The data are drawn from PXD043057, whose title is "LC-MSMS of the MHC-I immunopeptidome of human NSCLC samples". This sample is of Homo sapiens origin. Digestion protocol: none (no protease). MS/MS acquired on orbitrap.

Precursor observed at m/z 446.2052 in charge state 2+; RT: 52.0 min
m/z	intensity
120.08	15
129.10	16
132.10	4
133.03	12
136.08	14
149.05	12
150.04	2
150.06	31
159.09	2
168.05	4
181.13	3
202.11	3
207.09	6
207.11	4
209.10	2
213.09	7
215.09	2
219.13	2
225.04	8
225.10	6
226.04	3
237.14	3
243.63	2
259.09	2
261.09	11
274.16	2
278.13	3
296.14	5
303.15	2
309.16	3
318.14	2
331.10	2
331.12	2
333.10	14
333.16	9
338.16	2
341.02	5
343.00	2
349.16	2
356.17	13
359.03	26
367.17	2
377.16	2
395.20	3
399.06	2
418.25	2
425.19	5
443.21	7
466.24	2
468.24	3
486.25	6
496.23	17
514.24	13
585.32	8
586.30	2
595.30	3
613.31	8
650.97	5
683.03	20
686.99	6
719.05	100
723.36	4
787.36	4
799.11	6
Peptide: FAHSAVEM
Probability correct: 98%
Precursor mass error: +0.2 ppm
Share of listed intensity explained: 30%
Bonds covered: 5 of 7
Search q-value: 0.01
Precursor neutral mass: 890.396 Da
Residues the ladder does not order: F1-H3
Assignments:
120.08	15	immonium F
129.10	16	?
132.10	4	?
133.03	12	?
136.08	14	?
149.05	12	?
150.04	2	?
150.06	31	y1
159.09	2	?
168.05	4	?
181.13	3	?
202.11	3	?
207.09	6	?
207.11	4	?
209.10	2	?
213.09	7	?
215.09	2	?
219.13	2	?
225.04	8	?
225.10	6	?
226.04	3	?
237.14	3	?
243.63	2	?
259.09	2	?
261.09	11	y2-H2O
274.16	2	?
278.13	3	internal AHS-H2O
296.14	5	internal AHS
303.15	2	?
309.16	3	?
318.14	2	?
331.10	2	?
331.12	2	?
333.10	14	?
333.16	9	?
338.16	2	b3-H2O
341.02	5	?
343.00	2	?
349.16	2	?
356.17	13	b3
359.03	26	?
367.17	2	internal AHSA
377.16	2	?
395.20	3	internal HSAV
399.06	2	?
418.25	2	?
425.19	5	b4-H2O
443.21	7	b4
466.24	2	?
468.24	3	?
486.25	6	a5
496.23	17	b5-H2O
514.24	13	b5
585.32	8	a6
586.30	2	?
595.30	3	b6-H2O
613.31	8	b6
650.97	5	?
683.03	20	?
686.99	6	?
719.05	100	?
723.36	4	?
787.36	4	?
799.11	6	?